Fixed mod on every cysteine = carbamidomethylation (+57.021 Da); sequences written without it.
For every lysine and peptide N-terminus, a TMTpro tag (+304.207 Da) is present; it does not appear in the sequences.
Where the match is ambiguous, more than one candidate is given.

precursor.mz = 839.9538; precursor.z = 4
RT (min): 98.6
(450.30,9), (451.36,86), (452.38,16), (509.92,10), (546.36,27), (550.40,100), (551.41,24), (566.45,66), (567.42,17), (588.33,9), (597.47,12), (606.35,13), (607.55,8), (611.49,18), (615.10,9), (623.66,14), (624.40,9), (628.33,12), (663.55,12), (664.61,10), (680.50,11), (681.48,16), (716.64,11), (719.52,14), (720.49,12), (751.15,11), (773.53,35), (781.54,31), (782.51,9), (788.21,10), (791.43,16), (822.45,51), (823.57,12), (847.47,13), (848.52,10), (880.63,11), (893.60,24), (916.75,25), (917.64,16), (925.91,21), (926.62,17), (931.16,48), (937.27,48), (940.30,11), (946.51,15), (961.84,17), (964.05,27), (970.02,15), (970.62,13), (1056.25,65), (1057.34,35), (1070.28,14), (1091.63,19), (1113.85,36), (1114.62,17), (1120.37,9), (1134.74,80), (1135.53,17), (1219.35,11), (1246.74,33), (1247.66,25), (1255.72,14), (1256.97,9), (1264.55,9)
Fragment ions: 451.36 (y1); 452.38 (y1 13C); 550.40 (y2); 551.41 (y2 13C); 588.33 (b3-H2O); 606.35 (b3); 663.55 (y3); 719.52 (b4); 773.53 (y4-H2O); 788.21 (b12++); 791.43 (y4); 847.47 (b5); 961.84 (y6 or b15++); 1056.25 (y16++); 1113.85 (y17++); 1246.74 (b9); 1247.66 (b9 13C)
Call: TVTLQGNLDPCALYASEEEIGQLVK
Reliability: 99%
Theoretical neutral mass: 3355.7831 Da
Precursor mass error: +0.9 ppm
Share of listed intensity explained: 36%
Backbone bonds with an ion: 10 of 24
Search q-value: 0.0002
Protein's organism: Homo sapiens
Precursor neutral mass: 3355.786 Da

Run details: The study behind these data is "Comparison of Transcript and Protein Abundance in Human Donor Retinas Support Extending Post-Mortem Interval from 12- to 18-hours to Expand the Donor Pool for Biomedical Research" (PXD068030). Organism(s): Homo sapiens. Conditions of this sample: material: retina (macular punch inferior to fovea); mixed in multiplex: post-mortem interval 12 h and 18 h, 7 donors; fraction: high pH fraction 27% acetonitrile. Proteolytic enzyme: trypsin. Run on Orbitrap Eclipse, fragmented with CID. The fragment scans are low resolution (about ±0.5 m/z).